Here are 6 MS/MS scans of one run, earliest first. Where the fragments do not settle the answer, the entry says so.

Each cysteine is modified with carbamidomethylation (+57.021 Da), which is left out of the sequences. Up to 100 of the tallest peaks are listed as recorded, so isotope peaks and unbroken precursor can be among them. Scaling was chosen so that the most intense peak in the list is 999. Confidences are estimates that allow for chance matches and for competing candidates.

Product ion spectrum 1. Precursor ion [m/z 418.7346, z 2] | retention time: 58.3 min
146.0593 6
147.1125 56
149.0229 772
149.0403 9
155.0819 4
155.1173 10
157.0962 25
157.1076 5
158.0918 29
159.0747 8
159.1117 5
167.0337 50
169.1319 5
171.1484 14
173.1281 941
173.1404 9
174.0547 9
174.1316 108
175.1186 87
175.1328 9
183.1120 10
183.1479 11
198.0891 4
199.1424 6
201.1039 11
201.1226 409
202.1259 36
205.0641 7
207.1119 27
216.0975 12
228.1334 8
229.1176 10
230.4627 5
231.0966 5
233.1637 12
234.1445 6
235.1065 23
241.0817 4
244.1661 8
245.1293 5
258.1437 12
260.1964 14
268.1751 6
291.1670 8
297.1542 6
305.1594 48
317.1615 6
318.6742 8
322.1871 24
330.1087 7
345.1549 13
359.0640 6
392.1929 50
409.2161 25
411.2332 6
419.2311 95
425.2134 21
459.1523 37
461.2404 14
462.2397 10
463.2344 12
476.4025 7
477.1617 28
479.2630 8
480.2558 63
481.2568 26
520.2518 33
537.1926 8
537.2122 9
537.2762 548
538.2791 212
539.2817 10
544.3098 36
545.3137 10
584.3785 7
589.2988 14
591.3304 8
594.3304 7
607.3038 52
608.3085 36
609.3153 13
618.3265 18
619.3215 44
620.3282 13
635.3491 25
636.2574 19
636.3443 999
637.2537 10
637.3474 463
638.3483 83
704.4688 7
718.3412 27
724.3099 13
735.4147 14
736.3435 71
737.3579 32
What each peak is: 175.1186: y1, 322.1871: y2, 409.2161: y3, 480.2558: y4, 537.2762: y5, 636.3443: y6, 318.6742: y6^2+, 735.4147: y7, 201.1226: b2, 157.1076: y1-H2O, 158.0918: y1-NH3, 305.1594: y2-NH3, 392.1929: y3-NH3, 520.2518: y5-NH3, 619.3215: y6-NH3, 183.1120: b2-H2O, 173.1281: a2, 157.0962: int VG, 159.0747: int AS, 171.1484: int VV-CO, 199.1424: int VV, 207.1119: int SF-CO, 216.0975: int GAS, 228.1334: int VGA, 235.1065: int SF, 174.1316: a2 M+1, 175.1328: a2 M+2, 202.1259: b2 M+1, 481.2568: y4 M+1, 538.2791: y5 M+1, 539.2817: y5 M+2, 620.3282: y6-NH3 M+1, 637.3474: y6 M+1, 638.3483: y6 M+2
Best match: TVVGASFR
Conf.: almost certain, 99%

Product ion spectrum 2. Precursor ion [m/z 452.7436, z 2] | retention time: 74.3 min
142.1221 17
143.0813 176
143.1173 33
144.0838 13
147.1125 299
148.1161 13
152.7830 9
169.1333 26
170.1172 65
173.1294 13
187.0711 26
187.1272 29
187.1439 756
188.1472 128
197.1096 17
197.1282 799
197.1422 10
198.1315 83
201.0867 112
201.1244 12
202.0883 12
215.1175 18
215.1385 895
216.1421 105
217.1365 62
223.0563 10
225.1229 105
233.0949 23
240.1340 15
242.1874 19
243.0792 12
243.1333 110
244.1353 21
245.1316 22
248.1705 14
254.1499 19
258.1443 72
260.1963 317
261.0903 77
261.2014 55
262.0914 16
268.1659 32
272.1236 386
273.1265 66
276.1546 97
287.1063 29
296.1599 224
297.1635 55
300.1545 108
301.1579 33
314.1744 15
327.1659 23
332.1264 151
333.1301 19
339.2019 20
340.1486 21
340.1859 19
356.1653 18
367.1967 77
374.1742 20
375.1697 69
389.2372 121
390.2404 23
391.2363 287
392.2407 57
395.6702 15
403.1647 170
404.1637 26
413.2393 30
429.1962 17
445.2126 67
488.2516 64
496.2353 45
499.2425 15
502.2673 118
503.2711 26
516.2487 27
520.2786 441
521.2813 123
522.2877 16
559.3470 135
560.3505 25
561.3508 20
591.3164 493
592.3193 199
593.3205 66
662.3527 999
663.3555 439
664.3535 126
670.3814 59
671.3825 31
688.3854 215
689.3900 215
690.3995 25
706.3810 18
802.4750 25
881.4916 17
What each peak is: 147.1125: y1, 260.1963: y2, 391.2363: y3, 520.2786: y4, 591.3164: y5, 296.1599: y5^2+, 662.3527: y6, 243.1333: b2, 242.1874: y2-H2O, 502.2673: y4-H2O, 225.1229: b2-H2O, 367.1967: b4-H2O, 496.2353: b5-H2O, 215.1385: a2, 143.0813: int AA, 201.0867: int AE, 217.1365: int ML-CO, 233.0949: int EM-CO, 243.0792: int EM-H2O, 245.1316: int ML, 261.0903: int EM, 272.1236: int AAE, 332.1264: int AEM, 356.1653: int EML-H2O, 374.1742: int EML, 403.1647: int AAEM, 445.2126: int AEML, 144.0838: int AA M+1, 148.1161: y1 M+1, 202.0883: int AE M+1, 216.1421: a2 M+1, 244.1353: b2 M+1, 261.2014: y2 M+1, 262.0914: int EM M+1, 273.1265: int AAE M+1, 333.1301: int AEM M+1, 392.2407: y3 M+1, 503.2711: y4-H2O M+1, 521.2813: y4 M+1, 522.2877: y4 M+2, 592.3193: y5 M+1, 593.3205: y5 M+2, 663.3555: y6 M+1, 664.3535: y6 M+2
Best match: EIAAEMLK
Conf.: almost certain, 99%

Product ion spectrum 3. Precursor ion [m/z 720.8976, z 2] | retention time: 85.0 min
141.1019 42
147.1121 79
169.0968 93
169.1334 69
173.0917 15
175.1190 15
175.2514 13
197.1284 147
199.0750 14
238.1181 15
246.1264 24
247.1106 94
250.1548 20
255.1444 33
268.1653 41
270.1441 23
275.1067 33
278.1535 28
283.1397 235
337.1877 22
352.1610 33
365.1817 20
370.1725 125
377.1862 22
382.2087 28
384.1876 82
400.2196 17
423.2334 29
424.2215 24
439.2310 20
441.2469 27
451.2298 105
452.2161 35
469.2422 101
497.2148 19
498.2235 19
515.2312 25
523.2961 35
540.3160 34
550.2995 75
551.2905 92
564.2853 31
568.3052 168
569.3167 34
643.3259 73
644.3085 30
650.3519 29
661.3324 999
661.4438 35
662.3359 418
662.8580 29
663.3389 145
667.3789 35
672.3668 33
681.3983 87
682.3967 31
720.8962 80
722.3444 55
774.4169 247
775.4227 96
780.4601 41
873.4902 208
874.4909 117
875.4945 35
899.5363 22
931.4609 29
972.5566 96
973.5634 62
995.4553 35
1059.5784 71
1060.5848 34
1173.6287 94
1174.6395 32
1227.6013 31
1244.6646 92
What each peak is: 147.1121: y1, 278.1535: y2, 564.2853: y5, 661.3324: y6, 774.4169: y7, 873.4902: y8, 972.5566: y9, 1059.5784: y10, 1173.6287: y11, 1244.6646: y12, 197.1284: b2, 268.1653: b3, 382.2087: b4, 469.2422: b5, 568.3052: b6, 667.3789: b7, 780.4601: b8, 643.3259: y6-H2O, 644.3085: y6-NH3, 250.1548: b3-H2O, 365.1817: b4-NH3, 451.2298: b5-H2O, 452.2161: b5-NH3, 550.2995: b6-H2O, 650.3519: b7-NH3, 169.1334: a2, 441.2469: a5, 540.3160: a6, 720.8962: prec^2+, 141.1019: int PA-CO, 169.0968: int PA, 283.1397: int PAN, 370.1725: int PANS, 384.1876: int PGTQ, 400.2196: int NSVV, 515.2312: int PGTQM, 662.3359: y6 M+1, 663.3389: y6 M+2, 775.4227: y7 M+1, 874.4909: y8 M+1, 875.4945: y8 M+2, 973.5634: y9 M+1, 1060.5848: y10 M+1, 1174.6395: y11 M+1
Best match: VPANSVVIPGTQMK
Conf.: almost certain, 99%

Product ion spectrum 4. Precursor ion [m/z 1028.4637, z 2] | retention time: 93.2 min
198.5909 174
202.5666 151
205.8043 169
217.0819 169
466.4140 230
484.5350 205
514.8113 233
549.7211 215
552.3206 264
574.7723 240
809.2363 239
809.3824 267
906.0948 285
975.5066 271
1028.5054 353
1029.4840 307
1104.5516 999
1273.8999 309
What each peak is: 975.5066: y9, 1104.5516: y10, 217.0819: b2
Best match: SEMTM[Oxidation]NEIEIDSNQLSAK
Conf.: less likely, 35%
Runners-up: SEM[Oxidation]TMNEIEIDSNQLSAK (less likely, 25%)

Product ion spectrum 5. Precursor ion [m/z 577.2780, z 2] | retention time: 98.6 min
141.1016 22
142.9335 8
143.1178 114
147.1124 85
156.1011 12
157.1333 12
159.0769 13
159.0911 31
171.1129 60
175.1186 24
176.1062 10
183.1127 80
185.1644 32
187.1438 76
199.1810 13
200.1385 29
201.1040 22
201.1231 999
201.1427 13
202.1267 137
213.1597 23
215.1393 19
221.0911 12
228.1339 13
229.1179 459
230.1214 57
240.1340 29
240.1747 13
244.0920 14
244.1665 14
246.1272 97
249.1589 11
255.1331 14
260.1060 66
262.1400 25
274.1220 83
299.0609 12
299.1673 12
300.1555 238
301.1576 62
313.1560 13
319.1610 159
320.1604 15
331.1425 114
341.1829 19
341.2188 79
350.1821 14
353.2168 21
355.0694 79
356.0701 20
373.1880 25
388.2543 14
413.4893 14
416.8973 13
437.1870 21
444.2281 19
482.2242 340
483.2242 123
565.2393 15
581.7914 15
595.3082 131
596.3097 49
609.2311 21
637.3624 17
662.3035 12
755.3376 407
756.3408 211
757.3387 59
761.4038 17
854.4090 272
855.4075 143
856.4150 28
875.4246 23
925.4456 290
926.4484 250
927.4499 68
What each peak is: 147.1124: y1, 262.1400: y2, 319.1610: y3, 482.2242: y4, 595.3082: y5, 755.3376: y6, 854.4090: y7, 925.4456: y8, 229.1179: b2, 300.1555: b3, 201.1231: a2, 143.1178: int AV-CO, 171.1129: int AV, 221.0911: int YG, 246.1272: int CI-CO, 260.1060: int VC, 274.1220: int CI, 331.1425: int AVC, 373.1880: int VCI, 437.1870: int CIY, 444.2281: int LAVC, 202.1267: a2 M+1, 230.1214: b2 M+1, 301.1576: b3 M+1, 483.2242: y4 M+1, 596.3097: y5 M+1, 756.3408: y6 M+1, 757.3387: y6 M+2, 855.4075: y7 M+1, 856.4150: y7 M+2, 926.4484: y8 M+1, 927.4499: y8 M+2
Best match: DLAVCIYGDK
Conf.: highly likely, 90%

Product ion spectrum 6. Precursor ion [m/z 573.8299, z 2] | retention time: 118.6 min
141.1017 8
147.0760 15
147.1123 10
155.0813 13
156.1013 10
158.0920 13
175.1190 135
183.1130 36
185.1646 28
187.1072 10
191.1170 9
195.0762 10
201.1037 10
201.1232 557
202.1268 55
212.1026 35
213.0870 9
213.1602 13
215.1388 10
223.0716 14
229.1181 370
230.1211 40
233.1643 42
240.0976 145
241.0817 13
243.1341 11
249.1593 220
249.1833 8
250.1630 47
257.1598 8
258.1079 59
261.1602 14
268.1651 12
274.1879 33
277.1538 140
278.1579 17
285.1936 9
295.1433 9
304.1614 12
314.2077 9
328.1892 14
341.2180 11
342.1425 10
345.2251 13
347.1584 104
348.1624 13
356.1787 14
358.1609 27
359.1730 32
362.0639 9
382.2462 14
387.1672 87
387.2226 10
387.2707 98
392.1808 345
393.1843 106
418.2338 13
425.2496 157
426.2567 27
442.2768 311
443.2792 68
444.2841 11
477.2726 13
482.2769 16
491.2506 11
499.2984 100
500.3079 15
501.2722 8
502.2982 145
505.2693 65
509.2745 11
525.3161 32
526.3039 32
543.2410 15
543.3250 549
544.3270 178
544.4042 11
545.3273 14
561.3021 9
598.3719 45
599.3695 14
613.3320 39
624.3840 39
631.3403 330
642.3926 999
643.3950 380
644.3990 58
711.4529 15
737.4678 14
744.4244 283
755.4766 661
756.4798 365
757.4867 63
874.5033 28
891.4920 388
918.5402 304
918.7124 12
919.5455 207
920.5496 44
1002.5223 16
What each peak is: 175.1190: y1, 345.2251: y3, 442.2768: y4, 543.3250: y5, 642.3926: y6, 755.4766: y7, 918.5402: y8, 229.1181: b2, 392.1808: b3, 505.2693: b4, 158.0920: y1-NH3, 425.2496: y4-NH3, 525.3161: y5-H2O, 624.3840: y6-H2O, 737.4678: y7-H2O, 201.1232: a2, 477.2726: a4, 155.0813: int PG, 185.1646: int LV-CO, 213.1602: int LV, 249.1593: int LY-CO, 268.1651: int PGI, 277.1538: int LY, 314.2077: int LVT, 202.1268: a2 M+1, 230.1211: b2 M+1, 250.1630: int LY-CO M+1, 278.1579: int LY M+1, 393.1843: b3 M+1, 426.2567: y4-NH3 M+1, 443.2792: y4 M+1, 444.2841: y4 M+2, 544.3270: y5 M+1, 545.3273: y5 M+2, 643.3950: y6 M+1, 644.3990: y6 M+2, 756.4798: y7 M+1, 757.4867: y7 M+2, 919.5455: y8 M+1, 920.5496: y8 M+2
Best match: DLYLVTPGIR
Conf.: almost certain, 99%
Probably mixed in: EQFLEDLVR (2+, m/z 574.80): 258.1079: b2, 274.1879: y2, 387.2707: y3, 502.2982: y4, 631.3403: y5, 744.4244: y6, 891.4920: y7

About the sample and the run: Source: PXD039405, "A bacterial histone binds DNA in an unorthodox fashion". Whole cell extracts or sucrose-gradient fractions digested with LysC/trypsin (iST PreOmics kit); nano-LC C18 with DMSO/formic acid gradients; data-dependent positive mode on Q Exactive (HCD) or LTQ Orbitrap Velos (CID); MaxQuant label-free quantification. Sample details: organism: Bdellovibrio bacteriovorus; material: cells; extract: whole cell extract; method: Q Exactive, HCD, 120 min gradient. Digest: trypsin. Fragment ions were generated by HCD.